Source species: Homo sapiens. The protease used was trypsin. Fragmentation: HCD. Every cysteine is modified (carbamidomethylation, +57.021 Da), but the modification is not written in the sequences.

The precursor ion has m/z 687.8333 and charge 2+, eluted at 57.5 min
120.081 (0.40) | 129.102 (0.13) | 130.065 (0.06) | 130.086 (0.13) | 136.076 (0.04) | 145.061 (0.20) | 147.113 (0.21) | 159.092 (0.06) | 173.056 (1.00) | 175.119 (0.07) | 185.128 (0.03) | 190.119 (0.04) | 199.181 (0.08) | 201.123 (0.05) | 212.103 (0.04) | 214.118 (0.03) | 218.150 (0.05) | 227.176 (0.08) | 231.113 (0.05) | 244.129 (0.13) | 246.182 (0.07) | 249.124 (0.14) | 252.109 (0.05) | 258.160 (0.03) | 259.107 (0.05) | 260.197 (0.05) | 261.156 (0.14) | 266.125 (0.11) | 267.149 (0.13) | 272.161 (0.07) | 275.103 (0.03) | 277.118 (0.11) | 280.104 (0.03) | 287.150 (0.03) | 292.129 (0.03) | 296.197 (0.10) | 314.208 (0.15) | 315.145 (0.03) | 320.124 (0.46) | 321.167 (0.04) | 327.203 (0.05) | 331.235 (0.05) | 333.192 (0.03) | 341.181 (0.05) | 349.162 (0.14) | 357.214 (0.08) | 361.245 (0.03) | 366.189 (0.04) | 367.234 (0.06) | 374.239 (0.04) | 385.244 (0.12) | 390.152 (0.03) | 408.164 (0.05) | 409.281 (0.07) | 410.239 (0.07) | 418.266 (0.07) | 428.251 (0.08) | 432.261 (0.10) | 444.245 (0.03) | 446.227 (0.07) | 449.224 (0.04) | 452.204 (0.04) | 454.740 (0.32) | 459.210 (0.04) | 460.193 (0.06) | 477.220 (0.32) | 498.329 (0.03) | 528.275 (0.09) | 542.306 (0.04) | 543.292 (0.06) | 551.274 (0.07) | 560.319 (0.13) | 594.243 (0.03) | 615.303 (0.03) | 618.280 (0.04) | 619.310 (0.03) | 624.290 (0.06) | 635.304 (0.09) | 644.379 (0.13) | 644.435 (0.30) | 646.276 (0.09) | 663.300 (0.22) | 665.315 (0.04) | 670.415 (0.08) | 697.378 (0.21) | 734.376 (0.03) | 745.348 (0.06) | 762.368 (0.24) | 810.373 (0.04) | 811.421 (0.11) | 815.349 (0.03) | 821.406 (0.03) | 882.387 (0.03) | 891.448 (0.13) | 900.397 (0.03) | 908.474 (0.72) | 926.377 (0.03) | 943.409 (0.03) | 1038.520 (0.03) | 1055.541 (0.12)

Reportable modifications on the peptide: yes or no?
Yes, it carries carbamylation on the N-terminus.

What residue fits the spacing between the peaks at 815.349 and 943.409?
Observed 128.060, residue mass 128.059, matched to glutamine (Q).

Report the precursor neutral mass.
1373.652 Da, which is the difference m/z − 1.00728 multiplied by 2.

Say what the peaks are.
120.081 is Imm-F, 129.102 is y1-H2O, 130.086 is y1-NH3, 145.061 is a1, 147.113 is y1, 159.092 is Imm-W, 173.056 is b1, 212.103 is int. PN, 246.182 is y2, 252.109 is int. NH, 266.125 is int. HQ, 287.150 is int. QW-CO, 292.129 is a2, 315.145 is int. QW, 320.124 is b2, 349.162 is int. PNH, 432.261 is y3, 446.227 is y7-NH3++, 452.204 is int. HQW, 454.740 is y7++, 477.220 is int. PNHQ, 528.275 is y8++, 542.306 is y4-H2O, 543.292 is y4-NH3, 551.274 is int. HQWV, 560.319 is y4, 663.300 is int. PNHQW, 697.378 is y5, 762.368 is int. PNHQWV, 811.421 is y6, 815.349 is b6, 891.448 is y7-NH3, 908.474 is y7, 926.377 is b7-NH3, 943.409 is b7, 1038.520 is y8-NH3, 1055.541 is y8

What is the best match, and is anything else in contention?
(+43.01)-EFFPNHQWVK 99%

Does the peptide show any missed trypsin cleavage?
No.

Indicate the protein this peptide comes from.
Tyrosine-protein phosphatase non-receptor type 1 (PTPN1, P18031), residues 326 to 335.